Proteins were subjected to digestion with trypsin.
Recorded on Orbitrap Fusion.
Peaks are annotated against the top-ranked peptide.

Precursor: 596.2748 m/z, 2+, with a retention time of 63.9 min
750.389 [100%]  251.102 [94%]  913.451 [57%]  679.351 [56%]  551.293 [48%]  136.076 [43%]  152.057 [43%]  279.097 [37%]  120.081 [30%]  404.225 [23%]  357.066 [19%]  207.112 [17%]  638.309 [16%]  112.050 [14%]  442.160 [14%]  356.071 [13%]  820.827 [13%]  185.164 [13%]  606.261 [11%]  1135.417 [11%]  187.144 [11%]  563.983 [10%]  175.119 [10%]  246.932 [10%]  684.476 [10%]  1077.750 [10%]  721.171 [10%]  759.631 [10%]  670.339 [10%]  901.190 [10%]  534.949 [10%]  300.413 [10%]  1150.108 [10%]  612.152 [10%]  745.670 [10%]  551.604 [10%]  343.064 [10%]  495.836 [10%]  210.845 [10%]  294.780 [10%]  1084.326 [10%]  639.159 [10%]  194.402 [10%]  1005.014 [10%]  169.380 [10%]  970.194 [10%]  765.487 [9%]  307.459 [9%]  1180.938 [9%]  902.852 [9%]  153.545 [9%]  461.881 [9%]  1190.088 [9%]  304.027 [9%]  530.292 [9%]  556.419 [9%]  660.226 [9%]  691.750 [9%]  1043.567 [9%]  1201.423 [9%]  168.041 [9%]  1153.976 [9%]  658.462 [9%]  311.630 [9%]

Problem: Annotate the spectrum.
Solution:
ion	m/z
imm F	120.081
imm Y	136.076
y1	175.119
a2	251.102
b2	279.097
y4	404.225
b3	442.160
y5	551.293
y6	679.351
y7	750.389
y8	913.451

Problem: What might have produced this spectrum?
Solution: DYYAQFAASR
Estimated confidence: 0.99